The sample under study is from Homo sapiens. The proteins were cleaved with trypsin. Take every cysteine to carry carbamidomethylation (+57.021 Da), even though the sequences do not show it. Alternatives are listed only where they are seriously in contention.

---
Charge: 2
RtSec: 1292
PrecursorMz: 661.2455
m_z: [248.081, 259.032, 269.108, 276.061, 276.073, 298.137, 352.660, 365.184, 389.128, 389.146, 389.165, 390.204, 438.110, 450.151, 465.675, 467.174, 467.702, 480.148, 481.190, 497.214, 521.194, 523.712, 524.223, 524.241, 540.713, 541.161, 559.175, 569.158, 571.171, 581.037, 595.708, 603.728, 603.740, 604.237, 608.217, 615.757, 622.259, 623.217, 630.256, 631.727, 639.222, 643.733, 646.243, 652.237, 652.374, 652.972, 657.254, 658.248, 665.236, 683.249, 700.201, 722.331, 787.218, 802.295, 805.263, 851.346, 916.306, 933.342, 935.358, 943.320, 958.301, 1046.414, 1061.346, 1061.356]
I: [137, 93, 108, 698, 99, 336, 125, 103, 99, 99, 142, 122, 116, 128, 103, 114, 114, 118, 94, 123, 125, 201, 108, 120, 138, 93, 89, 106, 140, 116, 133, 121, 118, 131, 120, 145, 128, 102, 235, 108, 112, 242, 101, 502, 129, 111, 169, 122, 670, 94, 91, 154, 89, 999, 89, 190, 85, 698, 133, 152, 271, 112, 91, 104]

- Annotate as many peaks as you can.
  269.108 is int MH, 276.061 is b2, 365.184 is y3, 389.146 is b3, 467.174 is y7 2+, 523.712 is y8 2+, 569.158 is int MHGY(+79.97), 603.728 is y9 2+, 608.217 is y4, 652.237 is parent-H2O 2+, 657.254 is b5, 665.236 is y5, 802.295 is y6, 916.306 is y7-NH3, 933.342 is y7, 1046.414 is y8

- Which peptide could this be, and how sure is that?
  DCIMHGY(+79.97)MSK
ID confidence: high

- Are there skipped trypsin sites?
  Missed sites: 0.

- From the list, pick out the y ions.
  y3, y4, y5, y6, y7, y8 and y9.

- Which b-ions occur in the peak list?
  b2, b3 and b5.

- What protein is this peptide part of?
  Beta-adrenergic receptor kinase 1 (GRK2, P25098), residues 558 to 567.